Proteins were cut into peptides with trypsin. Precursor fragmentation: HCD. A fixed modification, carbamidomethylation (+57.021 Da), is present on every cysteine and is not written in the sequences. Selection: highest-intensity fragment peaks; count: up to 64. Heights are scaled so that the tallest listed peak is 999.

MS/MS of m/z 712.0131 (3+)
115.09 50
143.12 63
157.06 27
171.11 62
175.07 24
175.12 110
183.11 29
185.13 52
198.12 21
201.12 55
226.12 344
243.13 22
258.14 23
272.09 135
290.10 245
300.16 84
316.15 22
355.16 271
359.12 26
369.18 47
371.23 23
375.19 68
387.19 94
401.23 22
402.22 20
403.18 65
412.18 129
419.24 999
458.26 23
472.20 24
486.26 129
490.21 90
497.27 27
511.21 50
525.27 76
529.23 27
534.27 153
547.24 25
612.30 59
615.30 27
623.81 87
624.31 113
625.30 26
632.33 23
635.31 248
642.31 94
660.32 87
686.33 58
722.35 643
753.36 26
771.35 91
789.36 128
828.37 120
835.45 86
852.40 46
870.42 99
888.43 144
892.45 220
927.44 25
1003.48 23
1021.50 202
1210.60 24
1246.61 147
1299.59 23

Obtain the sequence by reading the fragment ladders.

The precursor's neutral mass is 2133.017 Da, given m/z 712.0131 and charge 3+.

y series, C-terminal residue first, counted from water plus a proton (19.018):
y1 175.12: +156.10 = R
y3 419.24: +244.12 = a gap that may be F + P, or L/I + M (this step gives no order)
y4 534.27: +115.03 = D
y5 635.31: +101.04 = T
y6 722.35: +87.04 = S
y8 892.45: +170.10 = a gap that may be A + V, or G + L/I (this step gives no order)
y9 1021.50: +129.05 = E
y11 1246.61: +225.11 = a gap that may be P + Q (this step gives no order)
Spacing between the final y ion and MH+: 887.41 = residues left unassigned

b ladder from the N-terminus, baseline proton = 1.007:
b2 175.07: +174.06 = possibly S + S
b3 290.10: +115.03 = D
b4 403.18: +113.08 = L/I
b5 490.21: +87.03 = S
b6 547.24: +57.03 = G
b7 660.32: +113.08 = L/I
b8 789.36: +129.04 = E
b9 888.43: +99.07 = V

Together the steps give <174.06>DLSGLEV<225.11>E<170.10>STD<244.12>R, with each open stretch written as its mass. L is written for L/I.

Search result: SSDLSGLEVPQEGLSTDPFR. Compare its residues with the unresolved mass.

SS weighs 174.064, for the gap of 174.06.
PQ weighs 225.111, for the gap of 225.11.
GL weighs 170.106, for the gap of 170.10.
PF weighs 244.121, for the gap of 244.12.
Calculated mass 2133.023 Da; observed 2133.017 Da.

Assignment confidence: 99%
Explained peaks: internal GL-CO 143.12 | b2-H2O+ 157.06 | internal GL 171.11 | b2+ 175.07 | y1+ 175.12 | internal LS-H2O 183.11 | internal PQ-CO 198.12 | internal LS 201.12 | internal PQ 226.12 | internal LE 243.13 | internal LSG 258.14 | b3-H2O+ 272.09 | b3+ 290.10 | internal GLE 300.16 | internal SDL 316.15 | internal PQE 355.16 | internal LSGL 371.23 | a4+ 375.19 | internal SGLE 387.19 | y3-H2O+ 401.23 | y3-NH3+ 402.22 | b4+ 403.18 | internal PQEG 412.18 | y3+ 419.24 | b5-H2O+ 472.20 | b5+ 490.21 | internal PQEGL 525.27 | b6-H2O+ 529.23 | y4+ 534.27 | b6+ 547.24 | internal PQEGLS 612.30 | y11++ 623.81 | a7+ 632.33 | y5+ 635.31 | b7-H2O+ 642.31 | b7+ 660.32 | y6+ 722.35 | b8-H2O+ 771.35 | b8+ 789.36 | b9-H2O+ 870.42 | b9+ 888.43 | y8+ 892.45 | y9-H2O+ 1003.48 | y9+ 1021.50 | y11+ 1246.61